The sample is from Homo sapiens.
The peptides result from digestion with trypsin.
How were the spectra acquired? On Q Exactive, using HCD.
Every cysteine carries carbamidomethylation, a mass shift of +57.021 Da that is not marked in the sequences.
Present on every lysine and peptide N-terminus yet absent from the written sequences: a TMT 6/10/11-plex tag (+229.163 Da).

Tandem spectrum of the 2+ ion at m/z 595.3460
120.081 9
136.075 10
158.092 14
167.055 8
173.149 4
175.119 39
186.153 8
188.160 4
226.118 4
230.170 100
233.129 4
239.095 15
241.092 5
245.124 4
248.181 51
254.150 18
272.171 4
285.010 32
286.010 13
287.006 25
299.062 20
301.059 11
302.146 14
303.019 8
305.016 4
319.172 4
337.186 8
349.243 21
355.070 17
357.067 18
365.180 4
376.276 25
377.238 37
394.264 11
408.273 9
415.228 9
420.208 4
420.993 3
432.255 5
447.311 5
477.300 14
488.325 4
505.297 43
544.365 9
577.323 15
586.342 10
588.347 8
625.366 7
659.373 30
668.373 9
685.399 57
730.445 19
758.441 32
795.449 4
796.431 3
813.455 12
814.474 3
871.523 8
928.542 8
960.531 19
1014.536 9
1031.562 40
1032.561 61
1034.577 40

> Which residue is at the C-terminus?
Arginine, i.e. R.

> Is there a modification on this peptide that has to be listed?
Negative.

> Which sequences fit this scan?
1. FQPGVLGSR, 99%

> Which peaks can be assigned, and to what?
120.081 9 imm F
136.075 10 none
158.092 14 y1-NH3
167.055 8 none
173.149 4 none
175.119 39 y1
186.153 8 none
188.160 4 none
226.118 4 none
230.170 100 intact tag
233.129 4 none
239.095 15 none
241.092 5 none
245.124 4 y2-NH3
248.181 51 none
254.150 18 internal PGV
272.171 4 none
285.010 32 none
286.010 13 none
287.006 25 none
299.062 20 none
301.059 11 none
302.146 14 y3-NH3
303.019 8 none
305.016 4 none
319.172 4 y3
337.186 8 none
349.243 21 a1
355.070 17 none
357.067 18 none
365.180 4 none
376.276 25 none
377.238 37 b1
394.264 11 none
408.273 9 none
415.228 9 y4-NH3
420.208 4 none
420.993 3 none
432.255 5 y4
447.311 5 none
477.300 14 a2
488.325 4 none
505.297 43 b2
544.365 9 none
577.323 15 none
586.342 10 precursor-H2O 2+
588.347 8 y6
625.366 7 none
659.373 30 b4
668.373 9 y7-NH3
685.399 57 y7
730.445 19 a5
758.441 32 b5
795.449 4 y8-H2O
796.431 3 y8-NH3
813.455 12 y8
814.474 3 none
871.523 8 b6
928.542 8 b7
960.531 19 none
1014.536 9 none
1031.562 40 none
1032.561 61 none
1034.577 40 none

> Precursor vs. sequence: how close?
Taking 595.3482 as the calculated m/z, the error equals -3.7 ppm.

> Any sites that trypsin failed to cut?
It has none.